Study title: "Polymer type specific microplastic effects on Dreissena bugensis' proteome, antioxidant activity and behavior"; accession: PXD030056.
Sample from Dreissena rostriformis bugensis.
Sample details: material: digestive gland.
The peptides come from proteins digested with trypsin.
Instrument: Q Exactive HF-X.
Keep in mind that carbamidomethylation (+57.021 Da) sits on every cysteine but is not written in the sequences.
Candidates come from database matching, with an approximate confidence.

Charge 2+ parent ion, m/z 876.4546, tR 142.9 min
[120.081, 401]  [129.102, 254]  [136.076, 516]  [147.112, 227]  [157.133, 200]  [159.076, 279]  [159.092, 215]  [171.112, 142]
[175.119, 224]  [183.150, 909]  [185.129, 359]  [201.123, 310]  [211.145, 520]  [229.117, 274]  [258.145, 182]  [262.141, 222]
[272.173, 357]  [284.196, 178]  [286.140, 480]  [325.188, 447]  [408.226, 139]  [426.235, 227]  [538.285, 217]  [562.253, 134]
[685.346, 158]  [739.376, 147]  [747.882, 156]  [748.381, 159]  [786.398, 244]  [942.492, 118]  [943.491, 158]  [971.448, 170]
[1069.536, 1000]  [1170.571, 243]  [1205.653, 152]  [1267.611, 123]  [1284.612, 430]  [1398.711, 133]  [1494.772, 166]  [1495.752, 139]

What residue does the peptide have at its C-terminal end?
Residue: lysine (K).

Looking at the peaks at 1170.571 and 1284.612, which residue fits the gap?
With a residue mass of 114.043, asparagine (N) matches the gap of 114.041.

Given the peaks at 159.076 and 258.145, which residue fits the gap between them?
A gap of 99.069 fits valine (V), residue mass 99.068.

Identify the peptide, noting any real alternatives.
TGVPLNTPWTFYLDK - confident, 99%

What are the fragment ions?
y8 at 1069.536, internal PL-28 at 183.150, internal PL at 211.145, Imm-Y at 136.076, internal PLN at 325.188, y10 at 1284.612, Imm-F at 120.081, internal LD-28 at 201.123, b2 at 159.076, internal LD at 229.117, y1-18 at 129.102, y6 at 786.398, y9 at 1170.571, y1 at 147.112, internal PLNT at 426.235, y2 at 262.141, y4 at 538.285, Imm-W at 159.092, b3 at 258.145, y12 at 1494.772, y12^2 M+1 at 748.381, y5 at 685.346, y12^2 at 747.882, y12-17^2 at 739.376, y10-17 at 1267.611